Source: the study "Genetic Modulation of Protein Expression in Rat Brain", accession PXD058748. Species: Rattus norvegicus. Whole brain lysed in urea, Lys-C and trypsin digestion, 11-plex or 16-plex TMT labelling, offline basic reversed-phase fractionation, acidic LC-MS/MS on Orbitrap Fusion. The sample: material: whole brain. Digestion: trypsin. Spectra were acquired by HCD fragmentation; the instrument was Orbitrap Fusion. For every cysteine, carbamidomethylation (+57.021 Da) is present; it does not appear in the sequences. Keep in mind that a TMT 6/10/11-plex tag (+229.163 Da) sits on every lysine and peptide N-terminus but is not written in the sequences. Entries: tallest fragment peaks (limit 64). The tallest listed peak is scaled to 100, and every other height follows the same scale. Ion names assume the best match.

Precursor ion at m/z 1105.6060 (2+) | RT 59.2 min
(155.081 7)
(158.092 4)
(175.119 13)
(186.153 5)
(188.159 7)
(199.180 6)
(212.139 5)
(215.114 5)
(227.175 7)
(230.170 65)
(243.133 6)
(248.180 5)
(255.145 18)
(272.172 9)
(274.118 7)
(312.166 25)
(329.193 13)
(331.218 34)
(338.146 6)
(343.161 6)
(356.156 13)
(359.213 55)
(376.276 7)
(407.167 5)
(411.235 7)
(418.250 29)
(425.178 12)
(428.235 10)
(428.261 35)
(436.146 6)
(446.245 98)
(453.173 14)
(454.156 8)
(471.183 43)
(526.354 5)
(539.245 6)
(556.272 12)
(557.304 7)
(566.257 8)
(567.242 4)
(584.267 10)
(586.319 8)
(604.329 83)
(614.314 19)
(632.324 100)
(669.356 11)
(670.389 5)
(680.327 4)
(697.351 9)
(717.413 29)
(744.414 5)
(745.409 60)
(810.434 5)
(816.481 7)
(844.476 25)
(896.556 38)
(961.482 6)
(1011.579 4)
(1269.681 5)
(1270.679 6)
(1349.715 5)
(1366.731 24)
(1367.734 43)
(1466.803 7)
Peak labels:
175.119  y1
272.172  y2
329.193  y3
428.261  y4
557.304  y5
670.389  y6
896.556  y8
1011.579  y9
1269.681  y12
1366.731  y13
359.213  b1
446.245  b2
632.324  b3
745.409  b4
844.476  b5
158.092  y1-NH3
255.145  y2-NH3
312.166  y3-NH3
411.235  y4-NH3
1349.715  y13-NH3
428.235  b2-H2O
614.314  b3-H2O
331.218  a1
418.250  a2
604.329  a3
717.413  a4
816.481  a5
155.081  int. PG
199.180  int. LL-CO
227.175  int. LL
243.133  int. LE
274.118  int. SW
343.161  int. NDL
356.156  int. PGSN
471.183  int. PGSND
584.267  int. PGSNDL
230.170  tag ion
1270.679  y12 13C
Putative IDs:
* ESWLVPGSNDLLLEVGPR, 0.99
PTMs: only the fixed ones
Calculated mass: 2209.1946 Da
Mass error: +1.3 ppm
Intensity explained: 81%
From protein: Phosphoribosylformylglycinamidine synthase (Pfas, D4AB17)
Order not shown by the fragments: G7-N9